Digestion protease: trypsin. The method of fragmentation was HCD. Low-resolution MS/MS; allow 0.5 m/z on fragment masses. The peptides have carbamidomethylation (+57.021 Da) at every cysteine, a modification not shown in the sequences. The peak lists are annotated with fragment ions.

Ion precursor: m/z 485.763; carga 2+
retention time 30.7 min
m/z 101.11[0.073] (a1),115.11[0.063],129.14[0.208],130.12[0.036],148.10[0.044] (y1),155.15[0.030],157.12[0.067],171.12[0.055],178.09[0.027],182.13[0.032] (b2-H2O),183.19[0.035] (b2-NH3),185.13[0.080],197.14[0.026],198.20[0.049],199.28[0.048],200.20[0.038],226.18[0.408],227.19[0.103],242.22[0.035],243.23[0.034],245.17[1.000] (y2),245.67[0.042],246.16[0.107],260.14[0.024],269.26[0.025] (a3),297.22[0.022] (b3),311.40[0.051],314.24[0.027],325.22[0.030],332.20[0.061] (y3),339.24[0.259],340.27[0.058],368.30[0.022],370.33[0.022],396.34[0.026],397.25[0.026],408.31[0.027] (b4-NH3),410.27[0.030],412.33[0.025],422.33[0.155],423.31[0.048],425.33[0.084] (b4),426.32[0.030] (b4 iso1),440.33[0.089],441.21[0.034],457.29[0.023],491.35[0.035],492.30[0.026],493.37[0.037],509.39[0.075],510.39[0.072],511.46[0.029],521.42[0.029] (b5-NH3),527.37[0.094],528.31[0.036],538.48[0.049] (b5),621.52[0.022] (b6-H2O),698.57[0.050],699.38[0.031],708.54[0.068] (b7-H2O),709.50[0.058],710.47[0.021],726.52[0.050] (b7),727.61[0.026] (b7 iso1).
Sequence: KAPQLTSPE
Confidence: 99%
Molecular formula: C42H71N11O15
Backbone bonds with an ion: 6 of 8
Neutral mass: 969.511 Da
Order not shown by the fragments: K1-P3